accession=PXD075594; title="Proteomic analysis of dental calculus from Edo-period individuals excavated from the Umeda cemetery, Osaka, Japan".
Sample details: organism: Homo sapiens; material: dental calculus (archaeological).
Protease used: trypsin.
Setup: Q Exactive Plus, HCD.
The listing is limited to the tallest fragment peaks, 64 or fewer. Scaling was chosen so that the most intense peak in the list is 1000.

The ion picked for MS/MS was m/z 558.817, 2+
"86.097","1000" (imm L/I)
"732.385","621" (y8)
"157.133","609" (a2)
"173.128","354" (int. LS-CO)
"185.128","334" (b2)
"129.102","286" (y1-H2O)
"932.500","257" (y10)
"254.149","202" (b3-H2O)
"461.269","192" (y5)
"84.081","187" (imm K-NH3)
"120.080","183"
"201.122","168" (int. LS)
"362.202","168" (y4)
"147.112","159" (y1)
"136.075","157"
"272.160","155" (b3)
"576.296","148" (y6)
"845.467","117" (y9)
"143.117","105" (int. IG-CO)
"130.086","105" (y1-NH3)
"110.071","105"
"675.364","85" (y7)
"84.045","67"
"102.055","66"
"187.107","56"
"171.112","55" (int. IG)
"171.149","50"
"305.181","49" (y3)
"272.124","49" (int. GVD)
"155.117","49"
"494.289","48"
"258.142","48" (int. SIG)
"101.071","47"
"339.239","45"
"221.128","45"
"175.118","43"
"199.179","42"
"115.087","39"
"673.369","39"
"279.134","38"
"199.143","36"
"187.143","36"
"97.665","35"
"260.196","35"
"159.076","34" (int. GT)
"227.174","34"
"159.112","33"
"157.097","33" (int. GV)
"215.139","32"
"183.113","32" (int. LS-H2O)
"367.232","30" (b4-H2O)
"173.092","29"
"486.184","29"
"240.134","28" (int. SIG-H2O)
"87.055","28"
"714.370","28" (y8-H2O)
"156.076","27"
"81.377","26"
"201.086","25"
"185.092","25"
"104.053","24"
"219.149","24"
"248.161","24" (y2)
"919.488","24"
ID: ALSIGVDVGGTK
Estimated probability: 0.99
Modified residues: none
Elemental formula: C48H85N13O17
Explained intensity: 78%
Bond coverage: 10 of 11
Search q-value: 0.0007
Stretches of unproven order: A1-L2